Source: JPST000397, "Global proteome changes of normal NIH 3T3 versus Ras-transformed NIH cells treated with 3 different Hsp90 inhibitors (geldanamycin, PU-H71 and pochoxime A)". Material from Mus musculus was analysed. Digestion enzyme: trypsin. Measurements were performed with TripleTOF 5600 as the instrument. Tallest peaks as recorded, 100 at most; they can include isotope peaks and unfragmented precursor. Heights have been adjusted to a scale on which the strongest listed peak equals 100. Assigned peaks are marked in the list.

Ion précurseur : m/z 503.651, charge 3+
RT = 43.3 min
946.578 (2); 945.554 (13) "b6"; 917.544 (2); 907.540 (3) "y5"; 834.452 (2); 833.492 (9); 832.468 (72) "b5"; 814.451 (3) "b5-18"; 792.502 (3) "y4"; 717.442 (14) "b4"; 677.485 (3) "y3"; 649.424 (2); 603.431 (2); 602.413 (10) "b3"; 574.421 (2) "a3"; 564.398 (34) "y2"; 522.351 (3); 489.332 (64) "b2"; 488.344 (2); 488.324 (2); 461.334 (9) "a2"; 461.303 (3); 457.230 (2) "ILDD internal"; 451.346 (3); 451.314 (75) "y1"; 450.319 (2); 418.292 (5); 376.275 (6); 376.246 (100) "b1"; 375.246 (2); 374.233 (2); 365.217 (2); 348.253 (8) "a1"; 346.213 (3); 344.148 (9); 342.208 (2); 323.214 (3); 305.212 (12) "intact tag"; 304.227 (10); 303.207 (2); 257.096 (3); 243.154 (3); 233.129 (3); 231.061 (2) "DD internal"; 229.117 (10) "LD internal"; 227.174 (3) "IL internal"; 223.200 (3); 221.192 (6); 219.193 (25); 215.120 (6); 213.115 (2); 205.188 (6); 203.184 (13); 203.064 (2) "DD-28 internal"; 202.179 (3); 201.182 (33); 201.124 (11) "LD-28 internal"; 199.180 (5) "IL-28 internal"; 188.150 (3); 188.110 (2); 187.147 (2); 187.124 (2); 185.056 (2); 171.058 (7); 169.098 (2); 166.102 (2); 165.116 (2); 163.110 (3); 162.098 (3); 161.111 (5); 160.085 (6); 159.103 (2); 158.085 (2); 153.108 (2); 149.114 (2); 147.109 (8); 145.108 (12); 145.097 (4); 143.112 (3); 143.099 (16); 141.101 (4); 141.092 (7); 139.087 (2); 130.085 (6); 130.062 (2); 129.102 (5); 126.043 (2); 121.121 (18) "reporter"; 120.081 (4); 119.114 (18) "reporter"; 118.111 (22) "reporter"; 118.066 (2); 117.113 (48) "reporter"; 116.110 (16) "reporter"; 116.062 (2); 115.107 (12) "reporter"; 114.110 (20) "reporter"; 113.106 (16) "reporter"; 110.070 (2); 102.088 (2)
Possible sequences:
1. [iTRAQ8plex]-AILDDLLK[iTRAQ8plex] (prob. 0.99)
Monoisotopic mass: 1507.9435 Da
Intensity explained: 67%
Protein: Long-chain-fatty-acid--CoA ligase 1 (Acsl1, P41216)
Position in protein: 634-641
Protein's organism: Mus musculus
Residues whose order the peaks leave open: none